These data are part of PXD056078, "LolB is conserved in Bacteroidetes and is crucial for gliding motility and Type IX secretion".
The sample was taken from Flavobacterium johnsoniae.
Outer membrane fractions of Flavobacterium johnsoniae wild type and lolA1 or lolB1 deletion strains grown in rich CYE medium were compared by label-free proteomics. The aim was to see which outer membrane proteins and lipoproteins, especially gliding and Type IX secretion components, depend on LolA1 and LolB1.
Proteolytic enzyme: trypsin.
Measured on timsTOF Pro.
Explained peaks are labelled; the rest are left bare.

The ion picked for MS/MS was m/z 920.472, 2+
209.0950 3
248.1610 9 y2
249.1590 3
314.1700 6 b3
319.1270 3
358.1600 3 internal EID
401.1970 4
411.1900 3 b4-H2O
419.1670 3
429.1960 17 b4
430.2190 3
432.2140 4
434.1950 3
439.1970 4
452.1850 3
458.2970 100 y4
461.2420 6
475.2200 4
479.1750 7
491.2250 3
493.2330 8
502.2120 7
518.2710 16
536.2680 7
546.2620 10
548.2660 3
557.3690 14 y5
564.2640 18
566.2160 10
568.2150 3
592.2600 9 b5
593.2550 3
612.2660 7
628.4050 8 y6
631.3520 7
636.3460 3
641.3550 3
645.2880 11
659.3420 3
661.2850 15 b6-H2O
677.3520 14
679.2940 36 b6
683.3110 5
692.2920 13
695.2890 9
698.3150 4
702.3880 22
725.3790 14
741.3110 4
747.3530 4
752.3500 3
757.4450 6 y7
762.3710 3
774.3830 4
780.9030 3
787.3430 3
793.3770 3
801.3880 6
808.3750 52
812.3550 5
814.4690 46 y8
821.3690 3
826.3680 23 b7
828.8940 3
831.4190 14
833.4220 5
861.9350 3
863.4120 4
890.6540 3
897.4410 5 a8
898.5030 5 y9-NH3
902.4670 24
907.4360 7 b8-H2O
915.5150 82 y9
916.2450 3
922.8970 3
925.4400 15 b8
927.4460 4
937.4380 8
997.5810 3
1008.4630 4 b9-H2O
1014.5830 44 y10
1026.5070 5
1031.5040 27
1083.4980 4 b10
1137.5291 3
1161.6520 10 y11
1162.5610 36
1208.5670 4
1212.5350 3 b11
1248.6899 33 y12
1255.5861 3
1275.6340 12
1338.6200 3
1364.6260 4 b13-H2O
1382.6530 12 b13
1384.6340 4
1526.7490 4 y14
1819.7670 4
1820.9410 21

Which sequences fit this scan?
{"AEIDYSFVTGEAVPITK": "very high"}
Probably mixed in: LADTYLMEAEALGGTGAR [z=2] - y6 at 518.2710; b5 at 564.2640; y7 at 631.3520; b6 at 677.3520; y8 at 702.3880; y10 at 902.4670; b8 at 937.4380; y13 at 1275.6340